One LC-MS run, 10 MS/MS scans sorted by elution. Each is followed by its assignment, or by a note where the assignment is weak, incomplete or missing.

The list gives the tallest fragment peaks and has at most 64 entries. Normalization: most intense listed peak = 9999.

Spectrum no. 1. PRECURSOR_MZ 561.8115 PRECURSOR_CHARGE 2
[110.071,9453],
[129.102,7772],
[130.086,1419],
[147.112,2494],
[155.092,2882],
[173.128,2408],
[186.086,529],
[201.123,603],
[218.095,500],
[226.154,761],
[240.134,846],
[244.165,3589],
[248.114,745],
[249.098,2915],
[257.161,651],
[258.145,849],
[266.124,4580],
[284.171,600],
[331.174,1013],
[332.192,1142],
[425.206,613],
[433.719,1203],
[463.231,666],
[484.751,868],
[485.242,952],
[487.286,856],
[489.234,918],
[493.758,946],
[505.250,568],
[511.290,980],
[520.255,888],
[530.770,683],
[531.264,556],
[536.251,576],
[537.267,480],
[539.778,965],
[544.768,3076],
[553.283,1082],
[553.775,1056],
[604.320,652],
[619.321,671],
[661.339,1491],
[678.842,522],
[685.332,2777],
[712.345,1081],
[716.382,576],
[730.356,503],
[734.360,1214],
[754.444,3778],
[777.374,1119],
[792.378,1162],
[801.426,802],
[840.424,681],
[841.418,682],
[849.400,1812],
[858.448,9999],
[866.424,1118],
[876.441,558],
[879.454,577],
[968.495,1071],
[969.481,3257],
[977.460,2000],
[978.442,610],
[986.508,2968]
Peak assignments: 129.10 is y1-H2O, 130.09 is y1-NH3, 147.11 is y1, 226.15 is y2-H2O, 244.17 is y2, 487.29 is y5, 537.27 is b5, 754.44 is y8, 879.45 is b9
Hits: {"(pyro)-EEKPAVTAAPK": 0.40}

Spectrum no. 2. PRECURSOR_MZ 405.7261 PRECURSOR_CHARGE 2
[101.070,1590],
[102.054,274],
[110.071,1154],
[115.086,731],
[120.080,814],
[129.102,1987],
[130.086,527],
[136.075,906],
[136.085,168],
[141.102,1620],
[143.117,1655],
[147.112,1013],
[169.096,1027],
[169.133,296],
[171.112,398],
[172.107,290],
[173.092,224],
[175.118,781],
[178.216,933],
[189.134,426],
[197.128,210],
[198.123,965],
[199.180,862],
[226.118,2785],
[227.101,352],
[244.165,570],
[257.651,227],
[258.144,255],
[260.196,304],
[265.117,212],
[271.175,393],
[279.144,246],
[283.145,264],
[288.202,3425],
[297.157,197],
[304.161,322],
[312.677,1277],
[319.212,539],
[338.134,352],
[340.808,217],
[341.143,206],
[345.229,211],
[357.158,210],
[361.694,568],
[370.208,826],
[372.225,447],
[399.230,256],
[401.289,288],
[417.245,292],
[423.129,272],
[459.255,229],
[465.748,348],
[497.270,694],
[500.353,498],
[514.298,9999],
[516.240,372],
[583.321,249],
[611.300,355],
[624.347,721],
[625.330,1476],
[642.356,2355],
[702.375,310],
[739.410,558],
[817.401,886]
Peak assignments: 101.07 is imm(Q), 102.05 is imm(E), 141.10 is a2, 169.10 is b2, 172.11 is y1-NH3, 189.13 is y1, 198.12 is int PQ-CO, 226.12 is int PQ, 227.10 is int PE, 257.65 is y4^2, 271.18 is y2-NH3, 279.14 is b3-H2O, 288.20 is y2, 297.16 is b3, 312.68 is y5-H2O^2, 361.69 is y6-NH3^2, 370.21 is y6^2, 399.23 is y3-H2O, 417.25 is y3, 497.27 is y4-NH3, 514.30 is y4, 624.35 is y5-H2O, 625.33 is y5-NH3, 642.36 is y5, 739.41 is y6
Hits: {"APQPEVR(me)": 0.90}
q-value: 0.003
Residues the ladder does not order: none

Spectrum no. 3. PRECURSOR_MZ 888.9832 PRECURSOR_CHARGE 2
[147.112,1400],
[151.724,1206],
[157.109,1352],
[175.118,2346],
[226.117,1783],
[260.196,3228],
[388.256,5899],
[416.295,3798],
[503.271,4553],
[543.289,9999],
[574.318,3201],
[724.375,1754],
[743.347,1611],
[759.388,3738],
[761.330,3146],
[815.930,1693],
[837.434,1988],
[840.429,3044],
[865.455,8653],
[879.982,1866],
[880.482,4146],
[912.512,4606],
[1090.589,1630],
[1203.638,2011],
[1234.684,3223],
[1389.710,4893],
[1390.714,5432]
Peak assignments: 147.11 is y1, 226.12 is int PQ, 260.20 is y2, 388.26 is y4, 543.29 is b4, 574.32 is y6, 759.39 is b14^2, 815.93 is b15^2, 865.46 is b7, 879.98 is precursor-H2O^2, 912.51 is y9, 1203.64 is b10, 1234.68 is y12, 1389.71 is b12, 1390.71 is b12 M+1
Hits: {"RKEEPPQPQLAN(deam)GALK": 0.90}
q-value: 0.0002
Residues the ladder does not order: R1-E4, P5-Q7, P8-L10, A11-N12, G13-A14

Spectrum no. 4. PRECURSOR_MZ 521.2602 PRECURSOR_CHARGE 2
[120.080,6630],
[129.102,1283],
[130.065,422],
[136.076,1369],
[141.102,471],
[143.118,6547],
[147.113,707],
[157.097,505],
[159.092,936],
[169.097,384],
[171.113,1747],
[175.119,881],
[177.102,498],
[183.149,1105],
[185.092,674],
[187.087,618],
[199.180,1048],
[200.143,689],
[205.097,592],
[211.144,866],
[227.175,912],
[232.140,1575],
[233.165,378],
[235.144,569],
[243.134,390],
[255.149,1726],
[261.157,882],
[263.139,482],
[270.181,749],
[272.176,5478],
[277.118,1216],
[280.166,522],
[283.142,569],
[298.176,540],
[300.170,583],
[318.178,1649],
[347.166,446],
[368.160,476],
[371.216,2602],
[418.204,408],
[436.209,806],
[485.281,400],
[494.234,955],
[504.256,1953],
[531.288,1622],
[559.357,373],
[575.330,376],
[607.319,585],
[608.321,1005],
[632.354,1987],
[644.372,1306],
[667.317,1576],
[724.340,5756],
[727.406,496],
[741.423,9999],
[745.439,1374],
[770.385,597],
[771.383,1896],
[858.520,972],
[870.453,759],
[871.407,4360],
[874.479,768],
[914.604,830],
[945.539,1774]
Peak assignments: 120.08 is imm(F), 129.10 is y1-H2O, 136.08 is imm(Y), 143.12 is a2, 147.11 is y1, 159.09 is imm(W), 171.11 is b2, 261.16 is y2, 300.17 is b3-H2O, 318.18 is b3, 368.16 is int FGY, 436.21 is y7^2, 504.26 is y4, 667.32 is y5, 724.34 is b6, 871.41 is y7
Hits: {"GLFGYWGNK": 0.99}
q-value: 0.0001
Residues the ladder does not order: G1-L2

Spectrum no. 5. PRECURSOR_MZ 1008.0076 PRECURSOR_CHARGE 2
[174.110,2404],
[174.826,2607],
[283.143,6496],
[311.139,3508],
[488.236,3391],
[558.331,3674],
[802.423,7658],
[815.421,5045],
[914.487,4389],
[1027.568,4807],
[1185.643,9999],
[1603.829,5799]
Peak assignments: 283.14 is a2, 311.14 is b2, 558.33 is y6, 802.42 is y16^2, 815.42 is y8, 914.49 is y9, 1027.57 is y10, 1185.64 is y12, 1603.83 is y16
Hits: {"FYTPTGYGTLVQEGGSPIK": 0.90}
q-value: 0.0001
Residues the ladder does not order: F1-Y2, P4-Y7, G8-T9, Q12-E13, G14-K19

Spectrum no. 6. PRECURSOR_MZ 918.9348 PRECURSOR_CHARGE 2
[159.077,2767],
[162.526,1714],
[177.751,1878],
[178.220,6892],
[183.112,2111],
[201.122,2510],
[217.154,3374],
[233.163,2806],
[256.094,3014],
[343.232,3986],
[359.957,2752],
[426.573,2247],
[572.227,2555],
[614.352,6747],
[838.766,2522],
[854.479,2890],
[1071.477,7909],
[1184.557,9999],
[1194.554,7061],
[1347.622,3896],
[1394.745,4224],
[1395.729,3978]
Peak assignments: 159.08 is b2, 217.15 is y2, 1071.48 is b10, 1184.56 is b11, 1347.62 is b12
Hits: {"SASDPIHTFDLYGSEVV": 0.90}
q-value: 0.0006
Residues the ladder does not order: S1-A2, S3-D10, G13-E15

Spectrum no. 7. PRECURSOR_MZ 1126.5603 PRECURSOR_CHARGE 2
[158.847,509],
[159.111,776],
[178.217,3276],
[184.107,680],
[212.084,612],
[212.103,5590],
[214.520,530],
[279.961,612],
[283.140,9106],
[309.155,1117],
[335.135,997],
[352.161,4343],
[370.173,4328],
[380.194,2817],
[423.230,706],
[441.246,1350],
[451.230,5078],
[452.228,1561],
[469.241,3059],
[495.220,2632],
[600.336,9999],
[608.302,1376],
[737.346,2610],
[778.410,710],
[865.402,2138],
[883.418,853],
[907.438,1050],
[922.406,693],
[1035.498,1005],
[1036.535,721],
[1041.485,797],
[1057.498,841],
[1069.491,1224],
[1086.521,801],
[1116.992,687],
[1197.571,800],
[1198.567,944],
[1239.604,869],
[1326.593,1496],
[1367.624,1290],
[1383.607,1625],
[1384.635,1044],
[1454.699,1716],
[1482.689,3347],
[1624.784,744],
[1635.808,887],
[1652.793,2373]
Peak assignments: 600.34 is y6, 778.41 is b8, 1239.60 is b12, 1652.79 is b16
Hits: {"VAPPNADLEQGFQEGVPNASVI": 0.60}

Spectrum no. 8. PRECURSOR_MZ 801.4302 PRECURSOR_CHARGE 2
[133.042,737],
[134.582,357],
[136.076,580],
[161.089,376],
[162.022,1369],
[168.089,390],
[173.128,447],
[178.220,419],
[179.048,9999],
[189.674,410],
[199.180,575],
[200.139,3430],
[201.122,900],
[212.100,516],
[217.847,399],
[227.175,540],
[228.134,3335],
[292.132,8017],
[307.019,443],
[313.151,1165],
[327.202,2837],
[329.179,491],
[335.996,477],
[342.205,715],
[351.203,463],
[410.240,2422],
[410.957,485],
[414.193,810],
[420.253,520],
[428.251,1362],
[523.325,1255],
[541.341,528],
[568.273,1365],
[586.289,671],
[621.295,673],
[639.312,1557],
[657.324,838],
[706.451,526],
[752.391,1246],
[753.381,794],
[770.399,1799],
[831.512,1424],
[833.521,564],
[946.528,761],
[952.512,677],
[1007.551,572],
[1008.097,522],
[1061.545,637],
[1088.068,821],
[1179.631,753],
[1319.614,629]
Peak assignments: 133.04 is imm(C(cam)), 173.13 is int VT-CO, 179.05 is y1, 199.18 is int IL-CO, 200.14 is a2, 201.12 is int VT, 227.18 is int IL, 228.13 is b2, 292.13 is y2, 313.15 is int PNT, 327.20 is b3, 410.24 is b4-H2O, 428.25 is b4, 523.33 is b5-H2O, 541.34 is b5, 1007.55 is b10-H2O, 1179.63 is b12-H2O
Hits: {"NLVTLPNTTATAILC(cam)": 0.90}
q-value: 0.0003
Residues the ladder does not order: N1-L2, P6-I13

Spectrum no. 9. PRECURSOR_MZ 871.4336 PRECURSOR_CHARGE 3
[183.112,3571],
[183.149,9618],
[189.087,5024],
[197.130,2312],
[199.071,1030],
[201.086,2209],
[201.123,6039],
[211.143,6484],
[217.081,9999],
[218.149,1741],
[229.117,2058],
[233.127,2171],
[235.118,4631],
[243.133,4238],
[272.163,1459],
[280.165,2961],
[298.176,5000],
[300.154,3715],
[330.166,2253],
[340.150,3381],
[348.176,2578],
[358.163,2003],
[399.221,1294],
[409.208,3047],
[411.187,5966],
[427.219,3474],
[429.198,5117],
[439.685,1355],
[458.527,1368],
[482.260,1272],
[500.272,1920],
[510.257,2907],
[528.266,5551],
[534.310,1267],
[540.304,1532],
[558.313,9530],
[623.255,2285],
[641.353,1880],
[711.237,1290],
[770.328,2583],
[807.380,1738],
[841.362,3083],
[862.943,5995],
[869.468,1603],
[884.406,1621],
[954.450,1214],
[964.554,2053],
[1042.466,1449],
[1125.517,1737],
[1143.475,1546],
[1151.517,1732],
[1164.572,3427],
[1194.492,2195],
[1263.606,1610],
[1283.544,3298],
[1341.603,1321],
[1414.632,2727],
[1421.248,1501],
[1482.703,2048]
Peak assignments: 201.12 is a2, 229.12 is b2, 243.13 is y2-H2O, 272.16 is int SAL, 280.17 is int PIS-H2O, 298.18 is int PIS, 300.15 is int VEA, 330.17 is a3, 340.15 is b3-H2O, 348.18 is y3, 358.16 is b3, 399.22 is int VEAV, 411.19 is b4-H2O, 427.22 is int PISE, 429.20 is b4, 500.27 is a5, 510.26 is b5-H2O, 528.27 is b5, 540.30 is y5-H2O, 558.31 is y5, 641.35 is b6, 770.33 is int PDHC(cam)IF, 1263.61 is b11
Hits: {"EVEAVIPDHC(cam)IFASNTSALPISEI": 0.90}
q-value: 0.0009
Residues the ladder does not order: E1-V2, P7-I11, F12-L19, P20-I21, S22-I24

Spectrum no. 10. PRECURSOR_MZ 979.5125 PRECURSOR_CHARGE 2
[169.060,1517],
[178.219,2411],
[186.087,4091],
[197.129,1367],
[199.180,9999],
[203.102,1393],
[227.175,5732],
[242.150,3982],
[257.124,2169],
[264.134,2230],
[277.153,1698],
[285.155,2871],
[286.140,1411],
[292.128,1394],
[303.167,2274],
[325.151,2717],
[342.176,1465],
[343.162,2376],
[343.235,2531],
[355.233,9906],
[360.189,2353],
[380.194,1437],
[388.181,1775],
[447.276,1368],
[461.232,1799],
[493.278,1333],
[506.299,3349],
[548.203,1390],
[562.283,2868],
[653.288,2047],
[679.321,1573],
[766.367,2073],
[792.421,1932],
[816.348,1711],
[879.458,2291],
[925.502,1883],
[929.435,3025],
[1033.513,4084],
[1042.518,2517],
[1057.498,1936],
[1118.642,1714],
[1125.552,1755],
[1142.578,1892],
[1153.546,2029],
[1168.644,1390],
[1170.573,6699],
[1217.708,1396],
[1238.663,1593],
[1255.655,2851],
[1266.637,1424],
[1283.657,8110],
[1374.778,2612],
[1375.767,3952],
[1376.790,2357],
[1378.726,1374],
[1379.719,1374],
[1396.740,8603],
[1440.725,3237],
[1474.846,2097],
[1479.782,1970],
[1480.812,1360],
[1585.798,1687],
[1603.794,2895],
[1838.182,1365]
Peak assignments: 186.09 is int GQ, 199.18 is a2, 203.10 is int TT, 227.18 is b2, 242.15 is int LQ, 264.13 is int QY-CO, 285.16 is y3-H2O, 286.14 is y3-NH3, 292.13 is int QY, 303.17 is y3, 342.18 is y4-H2O, 343.16 is y4-NH3, 355.23 is b3, 360.19 is y4, 380.19 is int LEH, 388.18 is int TTGQ, 461.23 is y5, 493.28 is int LEHL, 562.28 is y6, 925.50 is y9, 1033.51 is b9, 1142.58 is a10, 1153.55 is b10-NH3, 1170.57 is b10, 1238.66 is y12, 1255.66 is a11, 1266.64 is b11-NH3, 1283.66 is b11, 1378.73 is b12-H2O, 1379.72 is b12-NH3, 1396.74 is b12, 1440.73 is y14, 1479.78 is b13-H2O, 1585.80 is y15-H2O, 1603.79 is y15
Hits: {"LLQYSDALEHLLTTGQGV": 0.99}
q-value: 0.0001
Residues the ladder does not order: S5-D6, A7-E9, Q16-V18

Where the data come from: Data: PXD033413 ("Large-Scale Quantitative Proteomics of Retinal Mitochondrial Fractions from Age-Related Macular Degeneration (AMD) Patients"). Source species: Homo sapiens. Sample conditions: material: retinal pigment epithelium, organelle-enriched fraction; clinical group: early AMD (Minnesota Grading System stage 2). The protease here was trypsin. The experiment used Orbitrap Fusion Lumos as its mass spectrometer.